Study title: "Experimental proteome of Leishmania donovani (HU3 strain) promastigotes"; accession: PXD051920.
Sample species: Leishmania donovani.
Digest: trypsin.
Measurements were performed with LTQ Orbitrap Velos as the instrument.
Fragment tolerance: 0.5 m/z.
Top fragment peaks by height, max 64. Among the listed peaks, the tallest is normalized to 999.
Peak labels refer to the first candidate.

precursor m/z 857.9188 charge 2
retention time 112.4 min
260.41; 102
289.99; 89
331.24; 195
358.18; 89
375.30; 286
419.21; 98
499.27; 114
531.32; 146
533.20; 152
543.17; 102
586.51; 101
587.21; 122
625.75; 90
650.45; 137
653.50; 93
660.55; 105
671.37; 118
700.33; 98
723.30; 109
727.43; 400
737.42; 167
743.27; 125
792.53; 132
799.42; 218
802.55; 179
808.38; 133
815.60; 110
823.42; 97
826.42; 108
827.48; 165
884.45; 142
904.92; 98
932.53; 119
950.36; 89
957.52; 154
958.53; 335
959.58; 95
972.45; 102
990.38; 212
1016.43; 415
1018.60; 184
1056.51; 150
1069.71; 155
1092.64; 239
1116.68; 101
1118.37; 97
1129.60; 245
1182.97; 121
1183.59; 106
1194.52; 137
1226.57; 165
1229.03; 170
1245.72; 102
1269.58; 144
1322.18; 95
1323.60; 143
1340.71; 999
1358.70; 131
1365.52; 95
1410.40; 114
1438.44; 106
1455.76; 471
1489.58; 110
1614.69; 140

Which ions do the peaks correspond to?
y2: 260.41
b3-NH3 or y3-NH3: 358.18
y3 or b3: 375.30
b5: 586.51
y7: 727.43
y8: 826.42
y9: 957.52
y11: 1129.60
y12-NH3: 1226.57
b13-NH3: 1323.60
y13: 1340.71
b14: 1455.76

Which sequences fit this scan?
{"INFPNGDMVGHTGDLK": "99%"}

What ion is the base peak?
The m/z 1340.71 peak is y13, meaning the last 13 residues (PNGDMVGHTGDLK), charge 1+.

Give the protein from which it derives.
phosphoglycerate mutase (2,3-diphosphoglycerate-independent) (CGC20_18760, A0A3Q8IWN1), residues 419 to 434; the same sequence is also encoded elsewhere (other genes: 2).

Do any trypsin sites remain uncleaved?
None.